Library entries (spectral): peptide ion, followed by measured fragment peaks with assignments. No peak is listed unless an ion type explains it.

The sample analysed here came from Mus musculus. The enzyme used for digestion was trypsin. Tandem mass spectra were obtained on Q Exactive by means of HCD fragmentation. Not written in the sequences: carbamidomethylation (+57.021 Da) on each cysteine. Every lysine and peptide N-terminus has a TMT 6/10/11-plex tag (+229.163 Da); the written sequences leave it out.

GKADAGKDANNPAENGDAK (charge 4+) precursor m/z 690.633
[
#1 230.170[607] intact tag
#2 376.276[320] y1
#3 415.760[701] b4^2+
#4 447.312[999] y2
#5 477.623[370] b8^3+
#6 539.317[108] b10^3+
#7 577.331[895] b11^3+
#8 601.352[135] y4-H2O
#9 609.681[212] b12^3+
#10 610.015[305] b12^3+ M+1
#11 619.361[258] y4
#12 633.360[98] b13^3+
#13 715.931[161] b8^2+
#14 733.401[159] y5
#15 830.510[168] b4
#16 862.449[195] y6
#17 865.493[273] b11^2+
#18 865.996[355] b11^2+ M+1
]
How sure: 99%

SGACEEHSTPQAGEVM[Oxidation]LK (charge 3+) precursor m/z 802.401
[
#1 110.072[999] Imm-H
#2 226.119[331] internal PQ
#3 230.170[574] intact tag
#4 267.109[107] internal EH
#5 376.276[689] y1
#6 445.262[201] b3
#7 489.360[345] y2
#8 500.722[491] b7^2+
#9 535.232[217] b8-H2O^2+
#10 535.732[226] b8-H2O^2+ M+1
#11 544.237[178] b8^2+
#12 572.397[407] y3-CH4SO
#13 577.294[99] a4
#14 585.756[125] b9-H2O^2+
#15 605.291[164] b4
#16 636.394[123] y3
#17 671.464[220] y4-CH4SO
#18 706.337[136] a5
#19 734.333[369] b5
#20 835.382[212] a6
#21 857.531[261] y6-CH4SO
#22 863.376[822] b6
#23 928.568[235] y7-CH4SO
#24 1000.435[130] b7
#25 1153.676[134] y9-CH4SO
]
How sure: 99%

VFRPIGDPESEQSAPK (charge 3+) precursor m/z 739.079
[
#1 227.103[43] internal PE
#2 230.170[468] intact tag
#3 237.168[65] y2^2+
#4 301.244[59] a1
#5 316.708[43] b3^2+
#6 329.239[97] b1
#7 356.720[63] b4-NH3^2+
#8 376.276[306] y1
#9 383.192[39] internal PIGD
#10 473.329[721] y2
#11 507.801[999] b7^2+
#12 544.366[75] y3
#13 615.381[125] b3-NH3
#14 620.847[42] b9^2+
#15 631.398[104] y4
#16 742.429[40] y5-NH3
#17 997.565[60] b7-NH3
#18 1014.595[127] b7
#19 1201.627[65] y9
]
How sure: 99%